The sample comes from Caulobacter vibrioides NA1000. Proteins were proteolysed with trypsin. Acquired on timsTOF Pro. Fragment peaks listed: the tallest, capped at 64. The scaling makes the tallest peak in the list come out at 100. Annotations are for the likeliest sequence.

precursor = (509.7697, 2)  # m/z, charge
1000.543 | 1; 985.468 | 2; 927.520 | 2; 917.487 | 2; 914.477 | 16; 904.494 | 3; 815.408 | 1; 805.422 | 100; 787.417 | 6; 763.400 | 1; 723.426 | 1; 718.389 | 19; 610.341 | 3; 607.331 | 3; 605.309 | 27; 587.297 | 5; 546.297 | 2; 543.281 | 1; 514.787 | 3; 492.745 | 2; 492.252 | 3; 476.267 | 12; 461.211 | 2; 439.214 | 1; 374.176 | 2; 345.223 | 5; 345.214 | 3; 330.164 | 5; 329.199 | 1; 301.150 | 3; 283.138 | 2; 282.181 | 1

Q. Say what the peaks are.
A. 283.138 is b3-H2O+, 301.150 is b3+, 330.164 is SLE internal, 345.223 is y3+, 374.176 is LEM internal, 461.211 is SLEM internal, 476.267 is y4+, 543.281 is b5+, 587.297 is y5-H2O+, 605.309 is y5+, 718.389 is y6+, 787.417 is b7+, 805.422 is y7+, 904.494 is y8+

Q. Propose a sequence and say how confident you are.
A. NVSLEMLGR - very strong

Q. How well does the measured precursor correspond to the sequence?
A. Calculation gives m/z 509.7711, hence an error of -2.8 ppm.

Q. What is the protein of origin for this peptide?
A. Chaperonin GroEL (groEL, B8H163), residues 311 to 319.

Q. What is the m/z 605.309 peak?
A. The peak at m/z 605.309 is assigned to y5+, which represents the last 5 residues (EMLGR), charge 1+.

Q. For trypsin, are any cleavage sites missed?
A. Zero.